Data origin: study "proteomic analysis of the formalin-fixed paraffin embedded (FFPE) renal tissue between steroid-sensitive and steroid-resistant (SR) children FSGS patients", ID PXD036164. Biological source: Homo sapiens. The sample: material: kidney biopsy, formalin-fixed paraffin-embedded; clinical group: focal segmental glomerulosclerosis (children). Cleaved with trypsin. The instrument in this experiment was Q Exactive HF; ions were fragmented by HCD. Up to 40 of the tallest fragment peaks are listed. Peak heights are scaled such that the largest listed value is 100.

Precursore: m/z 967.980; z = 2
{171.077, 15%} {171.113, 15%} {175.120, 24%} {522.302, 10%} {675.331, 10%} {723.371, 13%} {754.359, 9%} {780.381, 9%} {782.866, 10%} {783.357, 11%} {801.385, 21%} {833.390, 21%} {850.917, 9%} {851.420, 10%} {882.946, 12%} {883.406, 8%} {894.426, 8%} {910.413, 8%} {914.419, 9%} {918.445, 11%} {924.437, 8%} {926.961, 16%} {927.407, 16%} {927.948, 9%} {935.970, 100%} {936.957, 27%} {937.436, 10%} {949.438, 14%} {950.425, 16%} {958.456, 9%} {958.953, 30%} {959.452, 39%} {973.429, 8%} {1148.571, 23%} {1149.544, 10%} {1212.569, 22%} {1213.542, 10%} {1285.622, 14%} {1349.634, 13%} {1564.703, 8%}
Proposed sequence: VAVTGGTHGNEM(+15.99)SGVYLAR (0.99)
PTMs: oxidation on M12 | Elemental formula: C81H131N25O28S | Explained intensity: 37% | Bond coverage: 9 of 18 | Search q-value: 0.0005 | Species: Homo sapiens | Measured neutral mass: 1933.945 Da | Residues whose order the peaks leave open: G6-T7, G9-V15, Y16-A18
Matched peaks: [(959.452, "precursor-NH3++"), (175.120, "y(1)"), (1148.571, "y(11)-CH4SO"), (1212.569, "y(11)"), (833.390, "y(16)++"), (801.385, "y(16)-CH4SO++"), (171.113, "b(2)"), (1349.634, "y(12)"), (723.371, "b(8)"), (918.445, "y(18)++"), (522.302, "y(4)"), (782.866, "y(15)++"), (754.359, "y(14)++"), (1564.703, "y(15)")]